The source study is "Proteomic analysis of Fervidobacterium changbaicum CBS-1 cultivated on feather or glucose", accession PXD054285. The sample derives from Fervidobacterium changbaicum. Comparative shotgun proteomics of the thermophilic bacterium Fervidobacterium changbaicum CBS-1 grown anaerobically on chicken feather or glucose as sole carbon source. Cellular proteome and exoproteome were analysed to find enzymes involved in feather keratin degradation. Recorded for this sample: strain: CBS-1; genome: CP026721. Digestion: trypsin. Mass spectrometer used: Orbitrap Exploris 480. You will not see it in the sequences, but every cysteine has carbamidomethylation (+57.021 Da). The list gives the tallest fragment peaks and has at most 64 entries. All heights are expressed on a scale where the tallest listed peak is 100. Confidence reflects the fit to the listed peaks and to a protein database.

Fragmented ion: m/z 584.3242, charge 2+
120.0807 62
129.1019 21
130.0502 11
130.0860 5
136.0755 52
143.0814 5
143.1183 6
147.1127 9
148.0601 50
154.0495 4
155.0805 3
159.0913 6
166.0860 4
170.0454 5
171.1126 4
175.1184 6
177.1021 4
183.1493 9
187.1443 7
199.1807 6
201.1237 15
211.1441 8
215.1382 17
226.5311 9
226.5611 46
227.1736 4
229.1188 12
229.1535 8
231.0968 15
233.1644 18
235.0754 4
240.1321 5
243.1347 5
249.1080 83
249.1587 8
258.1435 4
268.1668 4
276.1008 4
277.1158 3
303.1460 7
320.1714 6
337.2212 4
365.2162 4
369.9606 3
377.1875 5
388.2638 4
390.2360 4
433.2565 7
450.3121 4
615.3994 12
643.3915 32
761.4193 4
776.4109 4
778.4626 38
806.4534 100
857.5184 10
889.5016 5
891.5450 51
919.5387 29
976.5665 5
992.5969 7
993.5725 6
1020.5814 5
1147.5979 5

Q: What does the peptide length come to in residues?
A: Residue count: 9.

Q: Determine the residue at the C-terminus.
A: E, that is, glutamate.

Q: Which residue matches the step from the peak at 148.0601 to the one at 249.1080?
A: Gap of 101.0479 observed, consistent with residue mass 101.0477 for threonine (T).

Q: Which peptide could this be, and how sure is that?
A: YRLPLYITE
Certainty: near certain

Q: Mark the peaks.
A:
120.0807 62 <none>
129.1019 21 <none>
130.0502 11 <y1-H2O>
130.0860 5 <none>
136.0755 52 <immonium Y>
143.0814 5 <none>
143.1183 6 <none>
147.1127 9 <none>
148.0601 50 <y1>
154.0495 4 <none>
155.0805 3 <none>
159.0913 6 <none>
166.0860 4 <none>
170.0454 5 <none>
171.1126 4 <none>
175.1184 6 <none>
177.1021 4 <none>
183.1493 9 <int LP-CO>
187.1443 7 <int IT-CO>
199.1807 6 <none>
201.1237 15 <none>
211.1441 8 <int LP>
215.1382 17 <int IT>
226.5311 9 <none>
226.5611 46 <none>
227.1736 4 <none>
229.1188 12 <none>
229.1535 8 <none>
231.0968 15 <y2-H2O>
233.1644 18 <none>
235.0754 4 <none>
240.1321 5 <none>
243.1347 5 <none>
249.1080 83 <y2>
249.1587 8 <none>
258.1435 4 <none>
268.1668 4 <none>
276.1008 4 <none>
277.1158 3 <none>
303.1460 7 <b2-NH3>
320.1714 6 <b2>
337.2212 4 <none>
365.2162 4 <none>
369.9606 3 <none>
377.1875 5 <none>
388.2638 4 <none>
390.2360 4 <int LYI>
433.2565 7 <b3>
450.3121 4 <none>
615.3994 12 <a5>
643.3915 32 <b5>
761.4193 4 <none>
776.4109 4 <none>
778.4626 38 <a6>
806.4534 100 <b6>
857.5184 10 <none>
889.5016 5 <none>
891.5450 51 <a7>
919.5387 29 <b7>
976.5665 5 <none>
992.5969 7 <a8>
993.5725 6 <none>
1020.5814 5 <b8>
1147.5979 5 <none>